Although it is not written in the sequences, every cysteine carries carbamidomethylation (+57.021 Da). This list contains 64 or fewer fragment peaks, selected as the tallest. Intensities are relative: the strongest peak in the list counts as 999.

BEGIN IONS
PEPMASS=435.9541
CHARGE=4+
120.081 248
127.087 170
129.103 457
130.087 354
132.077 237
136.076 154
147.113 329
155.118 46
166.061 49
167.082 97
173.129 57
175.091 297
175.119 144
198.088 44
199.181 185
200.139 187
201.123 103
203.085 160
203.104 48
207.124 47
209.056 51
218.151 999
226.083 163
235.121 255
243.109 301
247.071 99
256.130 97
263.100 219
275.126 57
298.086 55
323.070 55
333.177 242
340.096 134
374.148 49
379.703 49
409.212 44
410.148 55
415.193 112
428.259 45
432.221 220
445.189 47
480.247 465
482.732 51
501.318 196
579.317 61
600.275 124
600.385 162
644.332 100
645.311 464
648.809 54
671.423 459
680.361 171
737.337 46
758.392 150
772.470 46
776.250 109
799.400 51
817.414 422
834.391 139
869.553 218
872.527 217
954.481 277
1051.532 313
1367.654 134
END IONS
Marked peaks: [(147.11, "y1"), (218.15, "y2"), (333.18, "y3"), (480.25, "y4"), (579.32, "y5"), (680.36, "y6"), (817.41, "y7"), (409.21, "y7 2+"), (954.48, "y8"), (1051.53, "y9"), (648.81, "y11 2+"), (1367.65, "y12"), (243.11, "b2"), (374.15, "b3"), (445.19, "b4"), (129.10, "y1-H2O"), (130.09, "y1-NH3"), (200.14, "y2-H2O"), (201.12, "y2-NH3"), (799.40, "y7-H2O"), (226.08, "b2-NH3"), (175.09, "internal MA-CO"), (203.09, "internal MA"), (207.12, "internal PH-CO"), (235.12, "internal PH"), (263.10, "internal FD"), (275.13, "internal HH"), (120.08, "Imm-F")]
Top candidate: NQMAMNPHHTVFDAK
Reliability: very high, 99%
Mods: none
Chemical formula: C74H113N23O22S2
Theoretical neutral mass: 1739.7872 Da
Precursor error: +0.1 ppm
Matched intensity: 58%
Backbone bonds with an ion: 12 of 14
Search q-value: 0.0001
From protein: Hsp70-like protein (BJF96_g302, A0A2J8E5I6)
Location: 58-72
Precursor neutral mass: 1739.787 Da
Order not shown by the fragments: N1-Q2, M5-N6

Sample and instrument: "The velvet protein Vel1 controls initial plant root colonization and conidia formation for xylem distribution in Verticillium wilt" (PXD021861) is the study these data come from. Species: Verticillium dahliae JR2. Sample details: strain: JR2; material: mycelium; medium: potato dextrose medium; time: 72 h growth; extract: GFP-Trap affinity pull-down. Peptides were generated by digestion with trypsin. The data come from Q Exactive HF. Fragment peaks have been charge-reduced to 1+ wherever their charge could be determined.